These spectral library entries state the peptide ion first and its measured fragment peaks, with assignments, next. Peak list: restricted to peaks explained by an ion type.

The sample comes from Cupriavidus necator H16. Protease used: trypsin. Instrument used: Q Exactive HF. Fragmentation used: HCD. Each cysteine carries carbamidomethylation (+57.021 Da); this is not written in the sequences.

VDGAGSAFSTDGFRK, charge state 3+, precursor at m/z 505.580
(120.081; 440) "immonium F"
(129.066; 124) "int GA"
(129.102; 253) "y1-H2O+"
(130.087; 111) "y1-NH3+"
(145.061; 99) "int GS"
(147.113; 125) "y1+"
(173.056; 201) "int DG"
(186.088; 100) "int GAG"
(187.108; 586) "a2+"
(198.088; 298) "int AGS-H2O"
(215.103; 561) "b2+"
(216.097; 134) "int AGS"
(244.093; 155) "int DGA"
(272.124; 235) "b3+"
(405.709; 107) "y7++"
(479.244; 212) "y8++"
(507.304; 564) "y4+"
(514.762; 168) "y9++"
(558.279; 150) "y10++"
(586.789; 504) "y11++"
(622.333; 255) "y5+"
(650.818; 492) "y13++"
(699.324; 169) "y14-H2O++"
(699.828; 169) "y14-H2O++ isotope"
(708.332; 473) "y14++"
(723.379; 354) "y6+"
(810.411; 999) "y7+"
(957.479; 827) "y8+"
(1028.517; 352) "y9+"
(1115.548; 126) "y10+"
(1172.571; 171) "y11+"
Estimated confidence: 99%